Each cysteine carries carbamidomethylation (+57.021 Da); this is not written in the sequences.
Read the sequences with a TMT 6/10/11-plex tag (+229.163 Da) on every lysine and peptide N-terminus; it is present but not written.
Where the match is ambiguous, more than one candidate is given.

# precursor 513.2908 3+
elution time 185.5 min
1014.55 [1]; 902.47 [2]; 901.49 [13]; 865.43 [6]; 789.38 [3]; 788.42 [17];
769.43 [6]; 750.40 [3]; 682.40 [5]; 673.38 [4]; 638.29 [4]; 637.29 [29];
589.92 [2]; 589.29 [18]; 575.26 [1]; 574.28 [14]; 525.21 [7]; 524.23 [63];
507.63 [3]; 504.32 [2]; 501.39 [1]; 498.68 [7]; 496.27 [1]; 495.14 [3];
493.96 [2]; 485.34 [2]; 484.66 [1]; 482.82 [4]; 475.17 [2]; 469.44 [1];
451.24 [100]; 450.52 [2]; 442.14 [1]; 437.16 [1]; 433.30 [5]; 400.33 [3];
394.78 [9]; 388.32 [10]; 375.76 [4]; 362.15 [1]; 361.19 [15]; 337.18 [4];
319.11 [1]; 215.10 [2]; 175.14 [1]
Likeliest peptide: SSAVVDLLYWR
Confidence in the match: 0.99
PTMs: only the fixed ones
Monoisotopic mass: 1536.8503 Da
Mass error: +0.2 ppm
Share of listed intensity explained: 88%
Bond coverage: 7 of 10
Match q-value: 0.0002
Protein's organism: Homo sapiens
Neutral mass: 1536.851 Da
Order taken from the database: S1-V4
Ions assigned: {"175.14": "y1", "361.19": "y2", "524.23": "y3", "637.29": "y4", "750.40": "y5", "375.76": "y5^2", "865.43": "y6", "433.30": "y6^2", "482.82": "y7^2", "574.28": "b4", "673.38": "b5", "337.18": "b5^2", "788.42": "b6", "394.78": "b6^2", "901.49": "b7", "451.24": "b7^2", "1014.55": "b8", "589.29": "b9^2", "682.40": "b10^2", "498.68": "b8-H2O^2", "362.15": "y2 isotope", "525.21": "y3 isotope", "575.26": "b4 isotope", "638.29": "y4 isotope", "789.38": "b6 isotope", "902.47": "b7 isotope"}

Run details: Material from Homo sapiens was analysed. Conditions of this sample: run type: fraction series; strain: Jurkat; material: cells; health: T-cell acute lymphoblastic leukemia cell line; time: 4 hours; tmt channels: vehicle (DMSO) x3, ALV1 1 µM, ALV2 1 µM; fraction: 1. Protease used: trypsin. Mass spectrometer: Orbitrap Fusion Lumos. Fragmentation method: CID. MS2 resolution: low (0.5 m/z tolerance).